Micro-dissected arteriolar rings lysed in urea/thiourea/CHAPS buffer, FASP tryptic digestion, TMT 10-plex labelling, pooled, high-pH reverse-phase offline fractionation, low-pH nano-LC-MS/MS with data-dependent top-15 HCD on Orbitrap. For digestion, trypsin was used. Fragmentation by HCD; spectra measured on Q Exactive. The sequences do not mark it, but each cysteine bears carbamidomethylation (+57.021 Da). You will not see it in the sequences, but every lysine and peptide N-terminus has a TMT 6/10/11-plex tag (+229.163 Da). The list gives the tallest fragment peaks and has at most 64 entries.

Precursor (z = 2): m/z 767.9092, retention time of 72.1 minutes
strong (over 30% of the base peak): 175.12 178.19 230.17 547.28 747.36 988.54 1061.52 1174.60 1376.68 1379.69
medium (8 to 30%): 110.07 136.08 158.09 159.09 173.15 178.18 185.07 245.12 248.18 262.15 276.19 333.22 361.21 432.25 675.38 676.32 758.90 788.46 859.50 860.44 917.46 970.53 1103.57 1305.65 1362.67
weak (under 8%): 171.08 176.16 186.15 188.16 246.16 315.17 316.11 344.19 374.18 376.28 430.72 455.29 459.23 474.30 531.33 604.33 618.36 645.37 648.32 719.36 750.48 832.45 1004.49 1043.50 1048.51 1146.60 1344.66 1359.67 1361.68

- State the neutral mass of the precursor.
  Multiplying (m/z − 1.00728) by 2 gives a neutral mass of 1533.804 Da.

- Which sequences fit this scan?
  MADEALGSGLVSR (99%)

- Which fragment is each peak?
  y1-NH3 (158.09) | y1 (175.12) | cleaved tag (230.17) | y2-NH3 (245.12) | y2 (262.15) | internal LGSG (315.17) | internal ADE (316.11) | a1 (333.22) | y3-NH3 (344.19) | b1 (361.21) | b2 (432.25) | y4 (474.30) | y5 (531.33) | b3 (547.28) | y6 (618.36) | a4 (648.32) | y7 (675.38) | b4 (676.32) | a5 (719.36) | b5 (747.36) | precursor-H2O++ (758.90) | y8 (788.46) | a6 (832.45) | y9 (859.50) | b6 (860.44) | b7 (917.46) | y10-H2O (970.53) | y10 (988.54) | b8 (1004.49) | b9-H2O (1043.50) | b9 (1061.52) | y11 (1103.57) | a10 (1146.60) | b10 (1174.60)